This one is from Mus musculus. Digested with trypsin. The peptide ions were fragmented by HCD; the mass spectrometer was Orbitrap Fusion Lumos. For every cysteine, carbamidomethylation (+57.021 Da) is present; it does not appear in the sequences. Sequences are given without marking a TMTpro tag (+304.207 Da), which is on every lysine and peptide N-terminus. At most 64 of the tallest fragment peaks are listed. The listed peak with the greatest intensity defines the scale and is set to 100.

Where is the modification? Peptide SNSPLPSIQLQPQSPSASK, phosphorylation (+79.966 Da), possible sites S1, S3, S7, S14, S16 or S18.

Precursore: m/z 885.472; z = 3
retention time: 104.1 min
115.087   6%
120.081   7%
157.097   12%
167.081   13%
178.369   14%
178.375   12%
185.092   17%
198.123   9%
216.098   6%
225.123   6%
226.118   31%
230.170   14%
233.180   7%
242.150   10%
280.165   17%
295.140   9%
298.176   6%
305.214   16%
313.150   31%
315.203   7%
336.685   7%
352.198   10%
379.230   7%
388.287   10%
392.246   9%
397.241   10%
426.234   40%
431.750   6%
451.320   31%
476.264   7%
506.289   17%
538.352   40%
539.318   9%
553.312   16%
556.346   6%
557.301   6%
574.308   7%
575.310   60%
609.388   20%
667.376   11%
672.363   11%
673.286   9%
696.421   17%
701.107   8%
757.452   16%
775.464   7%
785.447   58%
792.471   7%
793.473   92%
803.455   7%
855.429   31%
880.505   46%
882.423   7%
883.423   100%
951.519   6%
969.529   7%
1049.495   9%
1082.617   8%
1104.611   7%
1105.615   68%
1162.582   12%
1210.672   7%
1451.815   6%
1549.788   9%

The modification sits at S3, so the peptide is SNS(ph)PLPSIQLQPQSPSASK. Localization to S3 is in line with b1+ at 392.246 and b2+ at 506.289; localization to S1 is not. For b3+ at 673.286 and b5+ at 883.423, S3 gives a match and placement on S7 gives none. S3 fits y6+ at 880.505, b5+ at 883.423 and y8+ at 1105.615; the alternative, S14, fails to.

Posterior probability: 99%
Identified fragments: y1+ at 451.320, y2+ at 538.352, y3+ at 609.388, y4+ at 696.421, y5+ at 793.473, y5++ at 397.241, y6+ at 880.505, y8+ at 1105.615, y8++ at 553.312, b1+ at 392.246, b2+ at 506.289, b3+ at 673.286, b5+ at 883.423, b11+ at 1549.788, y5-H2O+ at 775.464, y6-H2O++ at 431.750, b3-H3PO4+ at 575.310, b4-H3PO4+ at 672.363, b5-H3PO4+ at 785.447, b7-H3PO4+ at 969.529, b7-H2O+ at 1049.495, b8-H3PO4+ at 1082.617, b8-H2O+ at 1162.582, b9-H3PO4+ at 1210.672, b11-H3PO4+ at 1451.815, a5+ at 855.429, internal PS-CO at 157.097, internal PS-H2O at 167.081, internal PS at 185.092, internal QP-CO at 198.123, internal QS at 216.098, internal QP at 226.118, internal IQ at 242.150, internal LPS-H2O at 280.165, internal PQS-H2O at 295.140, internal LPS at 298.176, internal PQS at 313.150, internal PSIQ at 426.234, internal PSIQL at 539.318, internal PSIQLQ at 667.376, whole tag at 305.214